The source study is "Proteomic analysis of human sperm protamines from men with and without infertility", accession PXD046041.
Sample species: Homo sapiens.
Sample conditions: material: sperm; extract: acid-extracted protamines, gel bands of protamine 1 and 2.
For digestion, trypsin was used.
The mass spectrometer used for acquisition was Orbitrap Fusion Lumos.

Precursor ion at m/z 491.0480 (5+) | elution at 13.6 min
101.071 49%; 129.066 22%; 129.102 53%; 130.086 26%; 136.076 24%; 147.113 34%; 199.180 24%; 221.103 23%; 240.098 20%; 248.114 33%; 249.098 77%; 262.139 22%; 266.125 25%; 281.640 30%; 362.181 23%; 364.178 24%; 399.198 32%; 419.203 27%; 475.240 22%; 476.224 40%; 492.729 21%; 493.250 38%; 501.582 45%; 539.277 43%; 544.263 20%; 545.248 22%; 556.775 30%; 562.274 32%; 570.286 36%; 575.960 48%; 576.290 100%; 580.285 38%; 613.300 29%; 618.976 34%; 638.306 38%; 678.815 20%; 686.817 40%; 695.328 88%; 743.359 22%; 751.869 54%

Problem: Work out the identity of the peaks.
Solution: 147.113 = y1 | 262.139 = y2 | 399.198 = y3 | 364.178 = y6++ | 492.729 = y8++ | 556.775 = y9++ | 638.306 = y10++ | 695.328 = y11++ | 751.869 = y12++ | 501.582 = y12+++ | 539.277 = y13+++ | 266.125 = b2 | 493.250 = b5 | 580.285 = b6 | 475.240 = b9++ | 129.102 = y1-H2O | 130.086 = y1-NH3 | 686.817 = y11-NH3++ | 743.359 = y12-NH3++ | 248.114 = b2-H2O | 249.098 = b2-NH3 | 362.181 = b3-NH3 | 419.203 = b4-NH3 | 476.224 = b5-NH3 | 562.274 = b6-H2O | 281.640 = b6-H2O++ | 101.071 = a1 | 136.076 = Y immonium

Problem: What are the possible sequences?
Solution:
1. QHLGGSQQLLNYKQEGRDHDK (99%)

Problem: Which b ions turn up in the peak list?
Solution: b2, b5, b6 and b9.